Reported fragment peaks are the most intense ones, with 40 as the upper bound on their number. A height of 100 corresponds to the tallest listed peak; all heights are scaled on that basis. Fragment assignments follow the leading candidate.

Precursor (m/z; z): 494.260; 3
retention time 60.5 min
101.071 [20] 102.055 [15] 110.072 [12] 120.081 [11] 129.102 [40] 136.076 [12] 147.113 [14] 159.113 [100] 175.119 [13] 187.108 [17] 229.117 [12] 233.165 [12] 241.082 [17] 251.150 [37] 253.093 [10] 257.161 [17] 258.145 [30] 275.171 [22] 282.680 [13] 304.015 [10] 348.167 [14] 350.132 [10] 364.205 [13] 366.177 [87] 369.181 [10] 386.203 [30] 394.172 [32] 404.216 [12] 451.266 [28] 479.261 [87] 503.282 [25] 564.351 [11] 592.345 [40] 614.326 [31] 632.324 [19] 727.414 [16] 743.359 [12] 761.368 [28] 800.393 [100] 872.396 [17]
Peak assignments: 147.113 y1 +K; 275.171 y2 +Q; 404.216 y3 +E; 503.282 y4 +V; 632.324 y5 +E; 761.368 y6 +E; 251.150 b2 +LH; 366.177 b3 +D; 479.261 b4 +L; 592.345 b5 +I; 129.102 y1-H2O; 257.161 y2-H2O; 258.145 y2-NH3; 386.203 y3-H2O; 743.359 y6-H2O; 872.396 y7-NH3; 348.167 b3-H2O; 451.266 a4; 564.351 a5; 229.117 int. DL; 253.093 int. HD; 101.071 Imm-Q; 102.055 Imm-E; 110.072 Imm-H
Ranking:
  LHDLIQEEVEQK 0.99
PTMs: none; Theoretical neutral mass: 1479.7569 Da; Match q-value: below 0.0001; Precursor neutral mass: 1479.758 Da

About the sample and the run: Organism(s): Helicobacter cinaedi CCUG 18818 = ATCC BAA-847. Sample details: strain: ATCC BAA-847. Enzyme: trypsin. What were the spectra measured on? Q Exactive HF.